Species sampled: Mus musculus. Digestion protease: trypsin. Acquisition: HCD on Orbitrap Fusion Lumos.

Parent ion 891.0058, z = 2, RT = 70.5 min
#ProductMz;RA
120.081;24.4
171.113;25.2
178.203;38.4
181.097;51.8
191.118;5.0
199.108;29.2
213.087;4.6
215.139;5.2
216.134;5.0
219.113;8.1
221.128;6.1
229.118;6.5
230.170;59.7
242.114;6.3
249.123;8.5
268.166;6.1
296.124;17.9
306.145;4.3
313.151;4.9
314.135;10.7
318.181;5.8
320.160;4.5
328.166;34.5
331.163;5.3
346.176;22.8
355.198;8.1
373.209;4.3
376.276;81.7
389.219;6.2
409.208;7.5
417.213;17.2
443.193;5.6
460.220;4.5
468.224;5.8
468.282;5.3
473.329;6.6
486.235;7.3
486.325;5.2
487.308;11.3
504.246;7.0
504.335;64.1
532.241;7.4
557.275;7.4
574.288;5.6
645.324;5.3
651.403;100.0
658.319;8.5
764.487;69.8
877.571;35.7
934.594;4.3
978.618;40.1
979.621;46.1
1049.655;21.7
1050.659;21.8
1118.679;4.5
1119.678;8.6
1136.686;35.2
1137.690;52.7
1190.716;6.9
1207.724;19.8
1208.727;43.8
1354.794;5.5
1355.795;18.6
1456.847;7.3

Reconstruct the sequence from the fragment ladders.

Given a precursor m/z of 891.0058 and a charge of 2+, the neutral mass equals 1779.997 Da.

From the C-terminus, the y series, with water plus one proton (19.018) as its origin:
y1 376.276: +357.258 = K(+229.16)
y2 504.335: +128.059 = Q
y3 651.403: +147.068 = F
y4 764.487: +113.084 = L/I
y5 877.571: +113.084 = L/I
y6 978.618: +101.047 = T
y7 1049.655: +71.037 = A
y8 1136.686: +87.031 = S
y9 1207.724: +71.038 = A
y10 1354.794: +147.070 = F
MH+ minus the last y ion: 426.21 = an open gap

b ladder, starting at 1.007 for a proton, read from the N-terminus:
b2 229.118: +228.111 = a gap, perhaps D + L/I, or E + V, or M + P
b? 574.288: +345.170 = an open gap
b? 645.324: +71.036 = A

Across the two ladders, b 229.118 to the complement of y 1354.794: 198.10 = a gap, perhaps P + T

Sequence with mass gaps: {228.111}{198.10}FASATLLFQK[TMT6plex]. I and L are not distinguished.

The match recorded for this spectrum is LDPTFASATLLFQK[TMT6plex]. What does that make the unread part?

228.111 Da is LD, whose residues add up to 228.111.
198.10 Da is PT, whose residues add up to 198.100.
Its calculated mass is 1779.997 Da, and the precursor gives 1779.997.

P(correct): 99%
Explained peaks:
ion	m/z
immonium F	120.08
int PT-28	171.11
int PT-18	181.10
int FA-28	191.12
int PT	199.11
int DP	213.09
int TL	215.14
int FA	219.11
int TF-28	221.13
b(2)	229.12
cleaved tag	230.17
int TF	249.12
int DPT-18	296.12
int FAS	306.15
int DPT	314.14
int TFA	320.16
int PTF-18	328.17
int ASAT	331.16
int PTF	346.18
int SATL	373.21
y(1)	376.28
int LFQ	389.22
b(4)-18	409.21
int PTFA	417.21
y(2)-18	486.33
y(2)-17	487.31
int PTFAS	504.25
y(2)	504.34
b(5)	574.29
b(6)	645.32
y(3)	651.40
y(4)	764.49
y(5)	877.57
y(6)	978.62
y(6) M+1	979.62
y(7)	1049.66
y(7) M+1	1050.66
y(8)-18	1118.68
y(8)	1136.69
y(9)	1207.72
y(10)	1354.79